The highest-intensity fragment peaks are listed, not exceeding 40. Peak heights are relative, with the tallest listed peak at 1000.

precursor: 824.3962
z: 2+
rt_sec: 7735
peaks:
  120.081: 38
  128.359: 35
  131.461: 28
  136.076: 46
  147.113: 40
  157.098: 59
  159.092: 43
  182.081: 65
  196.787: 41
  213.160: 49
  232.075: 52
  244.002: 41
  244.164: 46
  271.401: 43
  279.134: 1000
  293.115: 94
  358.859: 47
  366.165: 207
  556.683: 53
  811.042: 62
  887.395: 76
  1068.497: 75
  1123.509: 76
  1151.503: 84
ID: VLYDFVTDDTISPY (0.90)
Mods: none
Bonds covered: 5 of 13
Precursor neutral mass: 1646.778 Da
Peptide ends: one end was not made by the enzyme
Order not fixed by the main ion series: V1-L2, Y3-D9, T10-I11
Annotated peaks:
| m/z | ion |
|---|---|
| 182.081 | y1 |
| 279.134 | y2 |
| 366.165 | y3 |
| 213.160 | b2 |
| 1068.497 | b9 |
| 120.081 | Imm-F |
| 136.076 | Imm-Y |

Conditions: Taxonomy: Mus musculus. Lysis in 100 mM sodium carbonate; 20,000 g pellet as membrane fraction solubilised in RIPA; FASP digestion with trypsin/LysC; nano-LC C18 EASY-Spray column on Q Exactive, label-free (LFQ). Sample conditions: strain: MC38; tumor type: colorectal cancer; extract: membrane-enriched fraction. The protease used was trypsin. Acquired on Q Exactive with HCD.